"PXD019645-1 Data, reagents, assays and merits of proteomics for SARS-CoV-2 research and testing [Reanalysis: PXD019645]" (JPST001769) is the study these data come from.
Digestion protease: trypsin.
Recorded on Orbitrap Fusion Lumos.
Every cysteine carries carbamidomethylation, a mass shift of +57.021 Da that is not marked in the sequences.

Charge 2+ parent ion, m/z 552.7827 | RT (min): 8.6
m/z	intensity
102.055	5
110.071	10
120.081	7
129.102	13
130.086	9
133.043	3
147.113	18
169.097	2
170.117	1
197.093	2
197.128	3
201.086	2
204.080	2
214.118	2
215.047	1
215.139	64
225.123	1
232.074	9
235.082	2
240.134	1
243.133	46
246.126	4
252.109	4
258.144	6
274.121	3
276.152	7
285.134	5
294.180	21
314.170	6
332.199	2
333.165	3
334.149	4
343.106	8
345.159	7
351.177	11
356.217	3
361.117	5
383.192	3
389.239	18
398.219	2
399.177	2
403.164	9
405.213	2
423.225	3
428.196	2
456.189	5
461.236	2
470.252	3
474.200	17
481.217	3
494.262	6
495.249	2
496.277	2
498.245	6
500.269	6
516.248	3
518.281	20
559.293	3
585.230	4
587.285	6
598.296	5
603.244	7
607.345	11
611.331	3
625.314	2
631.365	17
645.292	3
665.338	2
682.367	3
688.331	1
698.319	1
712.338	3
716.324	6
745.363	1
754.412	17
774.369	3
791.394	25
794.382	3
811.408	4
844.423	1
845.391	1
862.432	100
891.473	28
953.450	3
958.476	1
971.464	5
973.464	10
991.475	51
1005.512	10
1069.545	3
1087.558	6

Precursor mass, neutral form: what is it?
The m/z less the proton mass (1.00728), all multiplied by 2, is 1103.551 Da.

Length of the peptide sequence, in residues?
Number of residues: 9.

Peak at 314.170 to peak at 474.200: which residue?
A difference of 160.030 is observed; it matches cysteine (C) with carbamidomethylation, residue mass 160.031.

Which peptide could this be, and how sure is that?
IEACIELEK
Reliability: almost certain, 99%
Runners-up: none in contention

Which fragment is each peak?
102.055 imm E, 129.102 y1-H2O, 130.086 y1-NH3, 133.043 imm C(cam), 147.113 y1, 201.086 EA internal, 204.080 AC-CO internal, 215.139 a2, 225.123 b2-H2O, 232.074 AC internal, 243.133 b2, 246.126 CI-CO internal, 258.144 y2-H2O, 274.121 CI internal, 276.152 y2, 314.170 b3, 343.106 EAC-H2O internal, 345.159 ACI internal, 356.217 IEL internal, 361.117 EAC internal, 389.239 y3, 403.164 CIE internal, 456.189 b4-H2O, 474.200 b4, 500.269 y4-H2O, 516.248 CIEL internal, 518.281 y4, 559.293 a5, 587.285 b5, 631.365 y5, 688.331 a6, 698.319 b6-H2O, 716.324 b6, 774.369 y6-NH3, 791.394 y6, 811.408 b7-H2O, 844.423 y7-H2O, 862.432 y7, 973.464 y8-H2O, 991.475 y8

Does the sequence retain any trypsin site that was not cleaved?
Missed cleavages: none.

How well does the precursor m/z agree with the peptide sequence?
The m/z should be 552.7839 in theory, so the error is -2.2 ppm.

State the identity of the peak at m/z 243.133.
The peak at m/z 243.133 belongs to b2, i.e. the first 2 residues (IE), charge 1+.